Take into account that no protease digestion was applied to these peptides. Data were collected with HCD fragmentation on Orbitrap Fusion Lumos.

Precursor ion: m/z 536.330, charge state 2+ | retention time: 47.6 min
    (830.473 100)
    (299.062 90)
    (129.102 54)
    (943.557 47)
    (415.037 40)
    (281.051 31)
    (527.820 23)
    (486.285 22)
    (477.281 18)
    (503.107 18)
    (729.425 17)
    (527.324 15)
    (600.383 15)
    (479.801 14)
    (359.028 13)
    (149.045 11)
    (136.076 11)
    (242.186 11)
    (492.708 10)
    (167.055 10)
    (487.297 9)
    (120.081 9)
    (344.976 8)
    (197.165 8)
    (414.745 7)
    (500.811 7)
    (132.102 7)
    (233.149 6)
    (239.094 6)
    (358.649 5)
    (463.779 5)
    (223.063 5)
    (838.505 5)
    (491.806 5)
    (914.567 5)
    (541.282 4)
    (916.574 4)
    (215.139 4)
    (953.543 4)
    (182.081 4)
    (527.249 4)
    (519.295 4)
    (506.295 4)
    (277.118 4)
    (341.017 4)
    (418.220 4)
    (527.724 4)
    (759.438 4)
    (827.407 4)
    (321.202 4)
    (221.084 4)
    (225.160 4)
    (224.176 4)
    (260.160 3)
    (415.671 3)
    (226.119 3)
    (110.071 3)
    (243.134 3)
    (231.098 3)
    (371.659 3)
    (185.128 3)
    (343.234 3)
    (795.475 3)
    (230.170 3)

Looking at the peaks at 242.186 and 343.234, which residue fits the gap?
The gap equals 101.048 and corresponds to threonine (T), which has a residue mass of 101.048.

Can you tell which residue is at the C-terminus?
Residue: alanine (A).

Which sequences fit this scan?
{"KLTELQLRA": "99%"}

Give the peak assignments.
b2-H2O = 224.176 | b2-NH3 = 225.160 | b2 = 242.186 | b3 = 343.234 | y4 = 487.297 | b8 2+ = 491.806 | prec-H2O 2+ = 527.324 | prec-NH3 2+ = 527.820 | y5 = 600.383 | y6 = 729.425 | y7 = 830.473 | y8 = 943.557

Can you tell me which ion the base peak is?
m/z 830.473 is due to y7, that is, the last 7 residues (TELQLRA), charge 1+.

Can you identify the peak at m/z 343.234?
The ion b3 gives the peak at m/z 343.234; it corresponds to the first 3 residues (KLT), charge 1+.